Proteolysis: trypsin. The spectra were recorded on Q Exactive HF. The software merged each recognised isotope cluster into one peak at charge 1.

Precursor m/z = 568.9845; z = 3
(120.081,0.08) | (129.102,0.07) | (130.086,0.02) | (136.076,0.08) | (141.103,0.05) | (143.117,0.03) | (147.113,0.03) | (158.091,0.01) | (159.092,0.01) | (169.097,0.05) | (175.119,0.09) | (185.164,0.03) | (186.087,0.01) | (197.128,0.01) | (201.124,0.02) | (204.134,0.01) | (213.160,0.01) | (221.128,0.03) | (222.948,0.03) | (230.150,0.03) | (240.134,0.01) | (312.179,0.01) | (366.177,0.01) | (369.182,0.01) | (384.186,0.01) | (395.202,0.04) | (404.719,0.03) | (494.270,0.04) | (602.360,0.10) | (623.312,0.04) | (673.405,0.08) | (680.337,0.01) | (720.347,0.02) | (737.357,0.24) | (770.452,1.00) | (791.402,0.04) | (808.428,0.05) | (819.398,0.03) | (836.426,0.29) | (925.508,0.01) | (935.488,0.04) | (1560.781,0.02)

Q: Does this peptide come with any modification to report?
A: No.

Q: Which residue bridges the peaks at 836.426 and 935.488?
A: The peaks are 99.062 apart, matching valine (V) with residue mass 99.068.

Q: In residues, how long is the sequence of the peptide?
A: It has 16 residues.

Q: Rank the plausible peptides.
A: GVTHVENVVPASQIVR (prob. 99%)

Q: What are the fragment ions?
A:
| m/z | ion |
|---|---|
| 129.10 | a2 |
| 141.10 | internal-PA-CO |
| 158.09 | y1-NH3 |
| 169.10 | internal-PA |
| 175.12 | y1 |
| 185.16 | internal-IV-CO |
| 197.13 | internal-VP |
| 201.12 | internal-VT |
| 213.16 | internal-IV |
| 230.15 | a3 |
| 240.13 | b3-H2O |
| 366.18 | internal-HVE |
| 369.18 | b7++ |
| 384.19 | internal-PASQ |
| 395.20 | b4 |
| 494.27 | b5 |
| 602.36 | y5 |
| 623.31 | b6 |
| 673.41 | y6 |
| 737.36 | b7 |
| 770.45 | y7 |
| 808.43 | a8 |
| 819.40 | b8-NH3 |
| 836.43 | b8 |
| 935.49 | b9 |

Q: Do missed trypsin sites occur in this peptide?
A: There are none.

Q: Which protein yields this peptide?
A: Phosphoinositide phospholipase C (VDGE_06475, A0A444S287), residues 488 to 503 (other genes whose proteins hold it: 1).

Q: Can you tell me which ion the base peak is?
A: The annotation at m/z 770.452 is y7, which stands for the last 7 residues (PASQIVR), charge 1+.

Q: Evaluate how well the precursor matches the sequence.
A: The theoretical value, m/z 568.9846, yields a relative error of -0.1 ppm.